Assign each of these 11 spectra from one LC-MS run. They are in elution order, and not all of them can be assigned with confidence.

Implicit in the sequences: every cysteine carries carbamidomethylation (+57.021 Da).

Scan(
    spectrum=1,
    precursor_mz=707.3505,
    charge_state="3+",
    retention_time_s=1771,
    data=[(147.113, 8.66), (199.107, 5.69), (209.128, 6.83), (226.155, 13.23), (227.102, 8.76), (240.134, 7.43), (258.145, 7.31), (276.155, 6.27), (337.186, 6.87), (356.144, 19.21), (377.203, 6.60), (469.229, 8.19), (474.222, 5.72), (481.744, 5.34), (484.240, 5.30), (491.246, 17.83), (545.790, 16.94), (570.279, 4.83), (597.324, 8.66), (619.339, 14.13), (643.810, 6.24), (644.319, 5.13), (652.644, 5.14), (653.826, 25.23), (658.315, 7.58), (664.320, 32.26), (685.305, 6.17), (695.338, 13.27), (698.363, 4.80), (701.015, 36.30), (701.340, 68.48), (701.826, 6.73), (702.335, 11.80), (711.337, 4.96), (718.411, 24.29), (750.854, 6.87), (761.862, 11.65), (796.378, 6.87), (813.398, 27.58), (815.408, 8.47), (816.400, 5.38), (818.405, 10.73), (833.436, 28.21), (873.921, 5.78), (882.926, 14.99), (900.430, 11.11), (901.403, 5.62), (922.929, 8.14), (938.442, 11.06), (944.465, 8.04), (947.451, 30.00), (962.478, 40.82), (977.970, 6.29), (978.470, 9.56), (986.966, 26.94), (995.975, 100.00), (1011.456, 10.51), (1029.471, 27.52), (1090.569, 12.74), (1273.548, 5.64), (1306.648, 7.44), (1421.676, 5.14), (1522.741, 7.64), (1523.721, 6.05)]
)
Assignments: 147.113 = y1 +K | 276.155 = y2 +E | 377.203 = y3 +T | 491.246 = y4 +N | 619.339 = y5 +K | 718.411 = y6 +V | 833.436 = y7 +D | 962.478 = y8 +E | 481.744 = y8 2+ | 1090.569 = y9 +K | 545.790 = y9 2+ | 1306.648 = y11 +SE | 653.826 = y11 2+ | 1421.676 = y12 +D | 711.337 = y12 2+ | 761.862 = y13 2+ +T | 818.405 = y14 2+ +I | 882.926 = y15 2+ +E | 947.451 = y16 2+ +E | 995.975 = y17 2+ +P | 664.320 = y17 3+ | 226.155 = b2 +KP | 484.240 = b4 +EE | 597.324 = b5 +I | 813.398 = b7 +TD | 900.430 = b8 +S | 1029.471 = b9 +E | 643.810 = b11 2+ +KE | 750.854 = b13 2+ +DV | 986.966 = b17 2+ | 258.145 = y2-H2O | 474.222 = y4-NH3 | 944.465 = y8-H2O | 702.335 = y12-H2O 2+ | 873.921 = y15-H2O 2+ | 938.442 = y16-H2O 2+ | 209.128 = b2-NH3 | 337.186 = b3-H2O | 796.378 = b7-NH3 | 1011.456 = b9-H2O | 570.279 = b10-H2O 2+ | 977.970 = b17-H2O 2+ | 701.015 = p-H2O 3+ | 701.340 = p-NH3 3+ | 199.107 = int. PE-CO | 227.102 = int. PE | 356.144 = int. PEE | 469.229 = int. PEEI | 685.305 = int. PEEITD | 978.470 = b17-H2O 2+ iso1
Peptide matches:
#1 KPEEITDSEKEDVKNTEK picked at isotope +1 (prob. 0.99)
PTMs: none
Share of listed intensity explained: 89%
Bonds covered: 17 of 17
Residues whose order the peaks leave open: none

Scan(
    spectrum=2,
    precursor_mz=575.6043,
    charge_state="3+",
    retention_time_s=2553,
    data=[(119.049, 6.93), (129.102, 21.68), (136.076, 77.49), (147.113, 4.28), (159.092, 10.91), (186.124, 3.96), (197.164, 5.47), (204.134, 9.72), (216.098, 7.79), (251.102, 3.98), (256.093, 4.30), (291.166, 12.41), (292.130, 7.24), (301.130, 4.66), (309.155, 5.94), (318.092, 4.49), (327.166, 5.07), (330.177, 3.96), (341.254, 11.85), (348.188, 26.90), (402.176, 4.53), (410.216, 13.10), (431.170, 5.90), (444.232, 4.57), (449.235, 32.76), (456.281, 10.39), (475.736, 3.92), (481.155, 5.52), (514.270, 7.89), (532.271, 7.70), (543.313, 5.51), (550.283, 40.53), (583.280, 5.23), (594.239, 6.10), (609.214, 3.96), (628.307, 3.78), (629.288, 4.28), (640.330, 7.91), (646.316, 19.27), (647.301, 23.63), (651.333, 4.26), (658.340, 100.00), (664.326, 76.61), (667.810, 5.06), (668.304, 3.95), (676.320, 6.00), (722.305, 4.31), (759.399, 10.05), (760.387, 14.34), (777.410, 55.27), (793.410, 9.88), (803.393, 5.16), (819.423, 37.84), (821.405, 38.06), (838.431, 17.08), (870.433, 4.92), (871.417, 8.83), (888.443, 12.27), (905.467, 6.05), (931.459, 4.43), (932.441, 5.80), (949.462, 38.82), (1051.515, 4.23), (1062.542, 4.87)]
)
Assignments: 514.270 = y4 | 651.333 = y5 +H | 819.423 = y7 +PA | 410.216 = y7 2+ | 475.736 = y8 2+ +M | 1051.515 = y9 +T | 583.280 = y10 2+ +N | 676.320 = y11 2+ +W | 667.810 = y11-NH3 2+ | 256.093 = b3-H2O | 159.092 = W immonium
Peptide matches:
#1 EGSVWNTMPAHTHTR picked at isotope +1 (prob. 0.90)
PTMs: none
Share of listed intensity explained: 11%
Bonds covered: 7 of 14
Residues whose order the peaks leave open: E1-V4, P9-A10, T12-R15

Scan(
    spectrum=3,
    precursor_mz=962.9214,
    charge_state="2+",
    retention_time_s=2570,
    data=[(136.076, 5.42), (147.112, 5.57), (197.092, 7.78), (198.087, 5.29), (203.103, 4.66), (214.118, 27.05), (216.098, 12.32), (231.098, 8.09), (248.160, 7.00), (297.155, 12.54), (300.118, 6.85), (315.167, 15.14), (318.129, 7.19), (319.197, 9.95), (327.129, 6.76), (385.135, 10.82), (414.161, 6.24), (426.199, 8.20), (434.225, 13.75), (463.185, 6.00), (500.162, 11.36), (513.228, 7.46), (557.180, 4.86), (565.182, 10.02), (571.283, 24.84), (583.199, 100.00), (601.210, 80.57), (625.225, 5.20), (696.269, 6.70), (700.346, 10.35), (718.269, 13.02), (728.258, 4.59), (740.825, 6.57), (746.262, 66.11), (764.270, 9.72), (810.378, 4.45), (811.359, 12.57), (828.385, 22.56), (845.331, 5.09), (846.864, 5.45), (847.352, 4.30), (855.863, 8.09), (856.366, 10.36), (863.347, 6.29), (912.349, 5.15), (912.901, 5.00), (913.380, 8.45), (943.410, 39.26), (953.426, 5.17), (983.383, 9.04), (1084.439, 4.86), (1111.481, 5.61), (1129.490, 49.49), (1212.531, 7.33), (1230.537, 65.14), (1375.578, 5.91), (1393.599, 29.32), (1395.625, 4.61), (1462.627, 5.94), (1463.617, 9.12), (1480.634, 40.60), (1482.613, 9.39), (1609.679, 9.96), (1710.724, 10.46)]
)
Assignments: 147.112 = y1 +K | 248.160 = y2 +T | 319.197 = y3 +A | 434.225 = y4 +D | 571.283 = y5 +H | 828.385 = y7 +QE | 943.410 = y8 +D | 1129.490 = y9 +W | 1230.537 = y10 +T | 1393.599 = y11 +Y | 1480.634 = y12 +S | 740.825 = y12 2+ | 1609.679 = y13 +E | 1710.724 = y14 +T | 855.863 = y14 2+ | 214.118 = b2 +VN | 315.167 = b3 +T | 810.378 = y7-H2O | 811.359 = y7-NH3 | 1111.481 = y9-H2O | 1212.531 = y10-H2O | 1462.627 = y12-H2O | 1463.617 = y12-NH3 | 846.864 = y14-H2O 2+ | 847.352 = y14-NH3 2+ | 197.092 = b2-NH3 | 297.155 = b3-H2O | 426.199 = b4-H2O | 513.228 = b5-H2O | 198.087 = int. NT-H2O | 203.103 = int. TE-CO | 216.098 = int. NT | 231.098 = int. TE | 300.118 = int. TES-H2O | 318.129 = int. TES | 136.076 = Y immonium | 856.366 = y14 2+ iso1
Peptide matches:
#1 VNTESYTWDQEHDATK picked at isotope +1 (prob. 0.99)
PTMs: none
Share of listed intensity explained: 56%
Bonds covered: 13 of 15
Residues whose order the peaks leave open: V1-N2, Q10-E11

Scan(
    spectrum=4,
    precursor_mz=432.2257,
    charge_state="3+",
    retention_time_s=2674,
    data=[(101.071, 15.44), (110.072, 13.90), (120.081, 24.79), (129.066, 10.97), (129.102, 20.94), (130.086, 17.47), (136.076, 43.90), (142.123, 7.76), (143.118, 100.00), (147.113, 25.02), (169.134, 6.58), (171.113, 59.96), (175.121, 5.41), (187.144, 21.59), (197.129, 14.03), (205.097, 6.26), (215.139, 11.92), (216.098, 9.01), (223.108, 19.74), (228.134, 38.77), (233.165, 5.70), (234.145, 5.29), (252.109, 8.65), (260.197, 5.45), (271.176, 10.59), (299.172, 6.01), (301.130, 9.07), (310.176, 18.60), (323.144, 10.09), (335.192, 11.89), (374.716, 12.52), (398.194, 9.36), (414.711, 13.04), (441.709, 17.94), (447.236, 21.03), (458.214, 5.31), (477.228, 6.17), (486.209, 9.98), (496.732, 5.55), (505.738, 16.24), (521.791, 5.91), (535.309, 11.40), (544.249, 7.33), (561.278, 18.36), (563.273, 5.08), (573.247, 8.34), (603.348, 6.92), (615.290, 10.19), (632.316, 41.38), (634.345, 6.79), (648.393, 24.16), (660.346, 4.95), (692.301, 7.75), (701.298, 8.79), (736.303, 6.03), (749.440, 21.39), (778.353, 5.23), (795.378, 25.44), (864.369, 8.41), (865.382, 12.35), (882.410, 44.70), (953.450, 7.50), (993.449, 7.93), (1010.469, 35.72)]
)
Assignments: 147.113 = y1 +K | 310.176 = y2 +Y | 447.236 = y3 +H | 561.278 = y4 +N | 632.316 = y5 +A | 795.378 = y6 +Y | 398.194 = y6 2+ | 882.410 = y7 +S | 441.709 = y7 2+ | 953.450 = y8 +A | 477.228 = y8 2+ | 1010.469 = y9 +G | 505.738 = y9 2+ | 171.113 = b2 +IG | 129.102 = y1-H2O | 130.086 = y1-NH3 | 544.249 = y4-NH3 | 615.290 = y5-NH3 | 778.353 = y6-NH3 | 865.382 = y7-NH3 | 993.449 = y9-NH3 | 496.732 = y9-H2O 2+ | 143.118 = a2 | 101.071 = int. GA-CO | 129.066 = int. GA | 216.098 = int. GAS | 228.134 = int. GLG | 252.109 = int. NH | 299.172 = int. GLGA | 301.130 = int. HY | 323.144 = int. ANH | 486.209 = int. YANH | 110.072 = H immonium | 136.076 = Y immonium
Peptide matches:
#1 IGLGASYANHYK picked at isotope +1 (prob. 0.99)
PTMs: none
Share of listed intensity explained: 69%
Bonds covered: 10 of 11
Residues whose order the peaks leave open: I1-G2

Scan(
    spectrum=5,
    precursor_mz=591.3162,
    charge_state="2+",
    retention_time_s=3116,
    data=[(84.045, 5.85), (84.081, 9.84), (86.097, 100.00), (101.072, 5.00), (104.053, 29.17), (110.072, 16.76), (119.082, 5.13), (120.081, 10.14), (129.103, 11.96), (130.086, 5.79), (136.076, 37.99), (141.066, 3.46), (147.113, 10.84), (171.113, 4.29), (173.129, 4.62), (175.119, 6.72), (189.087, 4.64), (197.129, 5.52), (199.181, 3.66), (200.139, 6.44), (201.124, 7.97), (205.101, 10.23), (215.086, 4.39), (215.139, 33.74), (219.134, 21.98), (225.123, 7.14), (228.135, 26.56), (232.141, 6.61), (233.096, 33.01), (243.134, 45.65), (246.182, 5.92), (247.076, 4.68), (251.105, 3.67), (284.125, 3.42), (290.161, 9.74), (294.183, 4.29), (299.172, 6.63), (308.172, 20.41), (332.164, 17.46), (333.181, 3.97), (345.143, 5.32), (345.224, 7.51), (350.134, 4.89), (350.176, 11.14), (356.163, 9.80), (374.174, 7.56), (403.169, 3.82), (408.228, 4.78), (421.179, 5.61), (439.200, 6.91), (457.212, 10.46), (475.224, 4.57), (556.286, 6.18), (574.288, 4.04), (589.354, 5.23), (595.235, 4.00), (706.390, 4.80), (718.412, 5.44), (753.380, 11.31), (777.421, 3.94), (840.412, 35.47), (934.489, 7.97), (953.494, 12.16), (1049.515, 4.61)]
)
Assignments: 147.113 = y1 +K | 246.182 = y2 +V | 753.380 = y6 | 840.412 = y7 +S | 953.494 = y8 +I | 228.135 = b3 +GGI | 129.103 = y1-H2O | 130.086 = y1-NH3 | 200.139 = a3 | 345.143 = int. TNE | 84.045 = E-H2O immonium | 84.081 = K-NH3 immonium | 86.097 = L/I immonium | 136.076 = Y immonium
Peptide matches:
#1 GGIISYTNEVK picked at isotope +1 (prob. 0.99)
PTMs: none
Share of listed intensity explained: 38%
Bonds covered: 5 of 10
Residues whose order the peaks leave open: G1-I3, Y6-E9

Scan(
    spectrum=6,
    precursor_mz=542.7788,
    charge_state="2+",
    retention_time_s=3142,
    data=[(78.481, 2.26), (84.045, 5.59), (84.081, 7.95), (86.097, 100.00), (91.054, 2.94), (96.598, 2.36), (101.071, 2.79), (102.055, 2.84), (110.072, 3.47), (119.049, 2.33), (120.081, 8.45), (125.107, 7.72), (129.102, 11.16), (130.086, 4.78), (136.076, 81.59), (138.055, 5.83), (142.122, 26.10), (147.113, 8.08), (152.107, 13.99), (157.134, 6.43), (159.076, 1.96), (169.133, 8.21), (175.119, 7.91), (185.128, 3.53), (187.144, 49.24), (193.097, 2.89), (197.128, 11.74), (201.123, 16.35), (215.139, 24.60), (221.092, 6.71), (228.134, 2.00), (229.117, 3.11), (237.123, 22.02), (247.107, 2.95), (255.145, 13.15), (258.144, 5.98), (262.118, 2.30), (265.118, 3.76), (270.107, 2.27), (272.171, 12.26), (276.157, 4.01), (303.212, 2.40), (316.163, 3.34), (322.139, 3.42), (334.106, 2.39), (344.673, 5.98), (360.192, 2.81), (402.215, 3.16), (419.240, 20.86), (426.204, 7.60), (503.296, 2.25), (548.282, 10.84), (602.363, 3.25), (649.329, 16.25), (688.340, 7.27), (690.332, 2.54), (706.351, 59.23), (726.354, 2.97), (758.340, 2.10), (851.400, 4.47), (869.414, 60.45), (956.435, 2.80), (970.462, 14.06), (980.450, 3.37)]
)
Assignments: 175.119 = y1 +R | 272.171 = y2 +P | 419.240 = y3 +F | 548.282 = y4 +E | 649.329 = y5 +T | 706.351 = y6 +G | 869.414 = y7 +Y | 970.462 = y8 +T | 215.139 = b2 +LT | 255.145 = y2-NH3 | 402.215 = y3-NH3 | 316.163 = y5-H2O 2+ | 688.340 = y6-H2O | 344.673 = y6-H2O 2+ | 851.400 = y7-H2O | 426.204 = y7-H2O 2+ | 197.128 = b2-H2O | 360.192 = b3-H2O | 187.144 = a2 | 159.076 = int. GT | 193.097 = int. YG-CO | 221.092 = int. YG | 237.123 = int. TY-CO | 247.107 = int. TY-H2O | 265.118 = int. TY | 322.139 = int. TYG | 84.045 = E-H2O immonium | 86.097 = L/I immonium | 102.055 = E immonium | 120.081 = F immonium | 136.076 = Y immonium
Peptide matches:
#1 LTYGTEFPR picked at isotope +1 (prob. 0.99)
PTMs: none
Share of listed intensity explained: 76%
Bonds covered: 8 of 8
Residues whose order the peaks leave open: none

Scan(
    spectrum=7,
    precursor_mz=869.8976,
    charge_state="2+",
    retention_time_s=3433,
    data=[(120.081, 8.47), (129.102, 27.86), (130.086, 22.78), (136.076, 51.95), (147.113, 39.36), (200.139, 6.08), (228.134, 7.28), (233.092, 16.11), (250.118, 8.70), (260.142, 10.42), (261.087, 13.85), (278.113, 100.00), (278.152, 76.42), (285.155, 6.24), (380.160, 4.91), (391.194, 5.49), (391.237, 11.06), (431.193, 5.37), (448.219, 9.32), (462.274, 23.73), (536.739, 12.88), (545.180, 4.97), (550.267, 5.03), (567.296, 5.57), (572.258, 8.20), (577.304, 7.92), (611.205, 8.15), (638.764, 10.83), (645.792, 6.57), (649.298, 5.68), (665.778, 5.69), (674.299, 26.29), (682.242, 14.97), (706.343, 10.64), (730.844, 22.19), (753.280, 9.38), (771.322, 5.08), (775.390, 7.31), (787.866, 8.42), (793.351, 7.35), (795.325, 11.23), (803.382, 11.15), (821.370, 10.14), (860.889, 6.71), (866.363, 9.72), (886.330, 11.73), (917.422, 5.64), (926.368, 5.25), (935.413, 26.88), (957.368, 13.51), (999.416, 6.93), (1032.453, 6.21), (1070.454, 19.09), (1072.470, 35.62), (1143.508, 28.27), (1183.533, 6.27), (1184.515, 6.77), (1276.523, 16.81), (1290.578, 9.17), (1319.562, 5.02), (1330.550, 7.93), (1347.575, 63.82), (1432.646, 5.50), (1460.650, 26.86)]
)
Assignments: 147.113 = y1 +K | 278.152 = y2 +M | 391.237 = y3 +I | 462.274 = y4 +A | 577.304 = y5 +D | 706.343 = y6 +E | 821.370 = y7 +D | 935.413 = y8 +N | 1072.470 = y9 +H | 536.739 = y9 2+ | 1143.508 = y10 +A | 572.258 = y10 2+ | 1290.578 = y11 +F | 645.792 = y11 2+ | 674.299 = y12 2+ +G | 730.844 = y13 2+ +I | 787.866 = y14 2+ +N | 278.113 = b2 +YN | 391.194 = b3 +I | 448.219 = b4 +G | 803.382 = b7 +FAH | 917.422 = b8 +N | 1032.453 = b9 +D | 1276.523 = b11 +ED | 638.764 = b11 2+ | 1460.650 = b13 +AI | 129.102 = y1-H2O | 130.086 = y1-NH3 | 260.142 = y2-H2O | 261.087 = b2-NH3 | 431.193 = b4-NH3 | 649.298 = b6-NH3 | 250.118 = a2 | 775.390 = a7 | 1432.646 = a13 | 860.889 = p-NH3 2+ | 200.139 = int. NI-CO | 228.134 = int. NI | 285.155 = int. NIG | 120.081 = F immonium | 136.076 = Y immonium
Peptide matches:
#1 YNIGFAHNDEDAIMK picked at isotope +1 (prob. 0.99)
PTMs: none
Share of listed intensity explained: 75%
Bonds covered: 14 of 14
Residues whose order the peaks leave open: none

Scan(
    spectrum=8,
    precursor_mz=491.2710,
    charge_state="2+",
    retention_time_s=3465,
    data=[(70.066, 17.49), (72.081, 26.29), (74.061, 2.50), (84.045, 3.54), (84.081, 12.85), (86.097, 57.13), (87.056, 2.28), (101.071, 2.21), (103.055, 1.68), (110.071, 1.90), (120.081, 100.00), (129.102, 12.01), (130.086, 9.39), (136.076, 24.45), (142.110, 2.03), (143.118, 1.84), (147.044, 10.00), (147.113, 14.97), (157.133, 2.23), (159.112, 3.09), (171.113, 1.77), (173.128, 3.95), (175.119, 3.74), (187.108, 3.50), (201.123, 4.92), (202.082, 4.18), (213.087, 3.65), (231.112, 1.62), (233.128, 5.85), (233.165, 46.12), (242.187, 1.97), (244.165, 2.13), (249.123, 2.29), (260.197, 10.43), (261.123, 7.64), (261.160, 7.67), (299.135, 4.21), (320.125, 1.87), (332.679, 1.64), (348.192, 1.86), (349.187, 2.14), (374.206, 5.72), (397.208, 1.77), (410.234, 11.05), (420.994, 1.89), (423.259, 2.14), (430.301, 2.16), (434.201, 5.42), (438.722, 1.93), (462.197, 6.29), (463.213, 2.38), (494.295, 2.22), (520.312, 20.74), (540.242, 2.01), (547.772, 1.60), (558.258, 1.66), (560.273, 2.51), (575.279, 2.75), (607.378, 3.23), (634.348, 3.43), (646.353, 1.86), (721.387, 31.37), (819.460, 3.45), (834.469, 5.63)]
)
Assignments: 147.113 = y1 +K | 260.197 = y2 +L | 423.259 = y3 +Y | 520.312 = y4 +P | 721.387 = y6 +SN | 834.469 = y7 +L | 261.160 = b2 +FL | 348.192 = b3 +S | 129.102 = y1-H2O | 130.086 = y1-NH3 | 242.187 = y2-H2O | 233.165 = a2 | 173.128 = int. LS-CO | 201.123 = int. LS | 202.082 = int. SN | 233.128 = int. PY-CO | 261.123 = int. PY | 299.135 = int. SNP | 374.206 = int. PYL | 462.197 = int. SNPY | 70.066 = P immonium | 84.081 = K-NH3 immonium | 86.097 = L/I immonium | 87.056 = N immonium | 120.081 = F immonium | 136.076 = Y immonium
Peptide matches:
#1 FLSNPYLK (prob. 0.99)
PTMs: none
Share of listed intensity explained: 76%
Bonds covered: 7 of 7
Residues whose order the peaks leave open: none

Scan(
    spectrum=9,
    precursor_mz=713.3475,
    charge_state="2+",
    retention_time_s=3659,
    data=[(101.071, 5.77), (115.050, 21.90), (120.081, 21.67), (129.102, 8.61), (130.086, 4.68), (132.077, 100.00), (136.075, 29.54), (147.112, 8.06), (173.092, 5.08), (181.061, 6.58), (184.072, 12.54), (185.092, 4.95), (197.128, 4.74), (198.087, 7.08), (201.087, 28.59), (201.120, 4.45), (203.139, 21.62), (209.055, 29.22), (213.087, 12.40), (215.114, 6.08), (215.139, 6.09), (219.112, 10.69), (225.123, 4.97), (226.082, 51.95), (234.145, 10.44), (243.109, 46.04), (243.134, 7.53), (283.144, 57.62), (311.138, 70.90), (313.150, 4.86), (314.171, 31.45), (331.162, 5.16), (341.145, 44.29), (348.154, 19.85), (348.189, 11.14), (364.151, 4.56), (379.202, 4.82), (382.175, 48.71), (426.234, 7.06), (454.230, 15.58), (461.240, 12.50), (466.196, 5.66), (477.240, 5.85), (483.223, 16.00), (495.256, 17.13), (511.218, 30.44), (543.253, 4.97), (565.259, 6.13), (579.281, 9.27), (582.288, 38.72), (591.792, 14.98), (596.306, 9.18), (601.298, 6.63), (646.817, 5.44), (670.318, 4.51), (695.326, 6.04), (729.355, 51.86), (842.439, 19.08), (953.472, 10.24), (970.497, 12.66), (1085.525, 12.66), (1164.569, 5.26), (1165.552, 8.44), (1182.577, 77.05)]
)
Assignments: 147.112 = y1 +K | 234.145 = y2 +S | 348.189 = y3 +N | 495.256 = y4 +F | 582.288 = y5 +S | 729.355 = y6 +F | 842.439 = y7 +I | 970.497 = y8 +Q | 1085.525 = y9 +D | 1182.577 = y10 +P | 591.792 = y10 2+ | 243.109 = b2 +NQ | 129.102 = y1-H2O | 130.086 = y1-NH3 | 331.162 = y3-NH3 | 477.240 = y4-H2O | 565.259 = y5-NH3 | 953.472 = y8-NH3 | 1164.569 = y10-H2O | 1165.552 = y10-NH3 | 646.817 = y11-H2O 2+ | 226.082 = b2-NH3 | 215.114 = a2 | 341.145 = int. QPD | 382.175 = int. FSF | 454.230 = int. PDQI | 601.298 = int. PDQIF | 101.071 = Q immonium | 120.081 = F immonium
Peptide matches:
#1 NQPDQIFSFNSK picked at isotope +1 (prob. 0.99)
PTMs: none
Share of listed intensity explained: 48%
Bonds covered: 10 of 11
Residues whose order the peaks leave open: N1-Q2

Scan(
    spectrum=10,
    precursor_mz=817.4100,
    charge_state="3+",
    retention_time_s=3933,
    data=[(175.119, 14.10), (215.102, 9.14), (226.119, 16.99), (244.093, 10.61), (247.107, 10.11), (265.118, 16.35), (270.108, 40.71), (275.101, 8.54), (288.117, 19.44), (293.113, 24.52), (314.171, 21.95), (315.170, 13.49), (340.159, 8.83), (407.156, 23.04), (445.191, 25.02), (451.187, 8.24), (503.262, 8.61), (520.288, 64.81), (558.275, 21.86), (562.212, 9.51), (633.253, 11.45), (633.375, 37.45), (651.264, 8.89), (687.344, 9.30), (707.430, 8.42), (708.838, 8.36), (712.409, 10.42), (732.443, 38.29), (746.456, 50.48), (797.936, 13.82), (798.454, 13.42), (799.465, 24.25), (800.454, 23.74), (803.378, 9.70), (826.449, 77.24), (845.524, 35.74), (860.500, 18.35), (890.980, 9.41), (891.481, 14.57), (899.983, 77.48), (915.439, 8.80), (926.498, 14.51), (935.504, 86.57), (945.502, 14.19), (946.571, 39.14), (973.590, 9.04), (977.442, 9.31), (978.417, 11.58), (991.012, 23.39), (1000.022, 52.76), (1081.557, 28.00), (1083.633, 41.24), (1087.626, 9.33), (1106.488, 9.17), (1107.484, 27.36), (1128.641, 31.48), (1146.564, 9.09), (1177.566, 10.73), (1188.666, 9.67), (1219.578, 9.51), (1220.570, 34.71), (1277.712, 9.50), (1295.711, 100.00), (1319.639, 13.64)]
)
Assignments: 175.119 = y1 +R | 520.288 = y4 +PFT | 633.375 = y5 +L | 746.456 = y6 +I | 845.524 = y7 +V | 946.571 = y8 +T | 1083.633 = y9 +H | 1295.711 = y11 +PD | 712.409 = y12 2+ +K | 797.936 = y14 2+ +GN | 826.449 = y15 2+ +G | 899.983 = y16 2+ +F | 935.504 = y17 2+ +A | 1000.022 = y18 2+ +E | 1081.557 = y19 2+ +Y | 288.117 = b3 +GTE | 451.187 = b4 +Y | 651.264 = b6 +EA | 503.262 = y4-NH3 | 1277.712 = y11-H2O | 890.980 = y16-H2O 2+ | 926.498 = y17-H2O 2+ | 991.012 = y18-H2O 2+ | 270.108 = b3-H2O | 562.212 = b5-H2O | 633.253 = b6-H2O | 265.118 = int. EY-CO | 275.101 = int. EY-H2O | 293.113 = int. EY | 891.481 = y16-H2O 2+ iso1
Peptide matches:
#1 GTEYEAFGGNKPDHTVILPFTR picked at isotope +1 (prob. 0.99)
PTMs: none
Share of listed intensity explained: 64%
Bonds covered: 15 of 21
Residues whose order the peaks leave open: G1-E3, G9-N10, P12-D13, P19-T21

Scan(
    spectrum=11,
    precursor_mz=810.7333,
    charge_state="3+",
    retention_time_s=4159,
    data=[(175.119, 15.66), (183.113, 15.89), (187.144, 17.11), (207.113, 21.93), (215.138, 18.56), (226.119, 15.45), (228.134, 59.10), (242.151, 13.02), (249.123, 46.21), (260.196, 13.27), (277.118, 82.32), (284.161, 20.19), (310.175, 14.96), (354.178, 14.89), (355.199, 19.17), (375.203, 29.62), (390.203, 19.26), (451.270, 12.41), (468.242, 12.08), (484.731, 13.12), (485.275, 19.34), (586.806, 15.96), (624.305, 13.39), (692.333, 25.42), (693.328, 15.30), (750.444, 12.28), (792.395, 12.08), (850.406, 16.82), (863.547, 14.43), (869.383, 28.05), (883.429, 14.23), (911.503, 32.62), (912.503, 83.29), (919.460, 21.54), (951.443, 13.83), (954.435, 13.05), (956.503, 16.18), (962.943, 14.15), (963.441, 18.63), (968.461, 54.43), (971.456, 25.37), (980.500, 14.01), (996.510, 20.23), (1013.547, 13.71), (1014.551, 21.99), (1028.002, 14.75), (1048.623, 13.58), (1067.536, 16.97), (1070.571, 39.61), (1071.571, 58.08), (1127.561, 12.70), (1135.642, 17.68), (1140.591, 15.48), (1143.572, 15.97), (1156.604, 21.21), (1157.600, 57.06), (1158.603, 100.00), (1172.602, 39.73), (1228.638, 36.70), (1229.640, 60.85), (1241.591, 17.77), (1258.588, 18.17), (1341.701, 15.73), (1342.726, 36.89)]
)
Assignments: 260.196 = y2 +IK | 187.144 = y3 2+ +L | 956.503 = y8 | 850.406 = y14 2+ | 1028.002 = y17 2+ +INQ | 228.134 = b2 +LN | 375.203 = b3 +F | 971.456 = b16 2+ | 1067.536 = y9-NH3 | 962.943 = b16-NH3 2+ | 963.441 = b16-NH3 2+ iso1
Peptide matches:
#1 LNFINQSNYNHQYAAYDLIK picked at isotope +1 (prob. 0.80)

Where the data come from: The sample was taken from Segatella baroniae B14. Digest: trypsin. Fragmentation by HCD; spectra measured on Q Exactive HF.